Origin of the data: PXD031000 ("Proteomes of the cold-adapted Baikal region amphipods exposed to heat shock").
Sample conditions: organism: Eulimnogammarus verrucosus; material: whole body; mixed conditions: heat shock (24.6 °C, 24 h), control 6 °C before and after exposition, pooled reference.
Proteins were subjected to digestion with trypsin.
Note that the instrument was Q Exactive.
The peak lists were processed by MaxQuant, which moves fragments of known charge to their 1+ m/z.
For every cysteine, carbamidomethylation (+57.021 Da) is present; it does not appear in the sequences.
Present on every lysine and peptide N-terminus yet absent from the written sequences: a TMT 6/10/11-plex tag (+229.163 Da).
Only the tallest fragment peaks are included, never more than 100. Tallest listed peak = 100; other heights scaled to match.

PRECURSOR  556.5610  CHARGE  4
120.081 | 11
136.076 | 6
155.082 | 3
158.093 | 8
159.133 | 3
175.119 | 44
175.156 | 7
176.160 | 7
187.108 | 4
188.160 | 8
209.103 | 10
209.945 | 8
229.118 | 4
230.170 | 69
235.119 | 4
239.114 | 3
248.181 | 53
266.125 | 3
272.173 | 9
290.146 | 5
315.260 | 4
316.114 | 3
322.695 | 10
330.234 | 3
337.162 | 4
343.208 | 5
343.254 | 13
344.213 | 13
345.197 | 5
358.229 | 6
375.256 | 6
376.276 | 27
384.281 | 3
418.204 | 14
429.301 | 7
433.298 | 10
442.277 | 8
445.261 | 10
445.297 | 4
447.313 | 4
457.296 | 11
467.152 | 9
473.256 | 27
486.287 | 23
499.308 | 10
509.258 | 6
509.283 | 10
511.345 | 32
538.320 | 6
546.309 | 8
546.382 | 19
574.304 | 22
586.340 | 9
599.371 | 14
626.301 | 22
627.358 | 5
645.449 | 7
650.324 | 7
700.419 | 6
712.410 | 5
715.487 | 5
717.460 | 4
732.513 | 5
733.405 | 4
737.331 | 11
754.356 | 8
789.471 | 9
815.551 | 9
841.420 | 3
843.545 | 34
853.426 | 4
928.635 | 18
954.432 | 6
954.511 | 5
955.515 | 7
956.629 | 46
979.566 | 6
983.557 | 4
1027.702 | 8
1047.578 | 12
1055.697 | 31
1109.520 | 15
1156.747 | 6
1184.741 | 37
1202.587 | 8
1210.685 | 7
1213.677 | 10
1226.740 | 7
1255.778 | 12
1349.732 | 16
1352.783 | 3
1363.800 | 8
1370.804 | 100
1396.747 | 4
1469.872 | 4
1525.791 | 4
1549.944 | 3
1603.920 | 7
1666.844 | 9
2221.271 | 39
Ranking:
* KQQLVEADVQAHQDR [90%]
* QKQLVEADVQAHQDR [5%]
Error: -1.1 ppm
Order not fixed by the main ion series: K1-Q2, A11-H12
Annotated peaks (best match): 158.09: y1-NH3+, 175.12: y1+, 230.17: whole tag, 290.15: y2+, 316.11: internal EAD, 337.16: internal QAH, 418.20: y3+, 626.30: y5+, 715.49: b2+, 737.33: y6-NH3+, 754.36: y6+, 815.55: a3+, 843.55: b3+, 853.43: y7+, 928.64: a4+, 956.63: b4+, 1027.70: a5+, 1055.70: b5+, 1156.75: a6+, 1184.74: b6+, 1255.78: b7+, 1352.78: b8-H2O+, 1370.80: b8+, 1469.87: b9+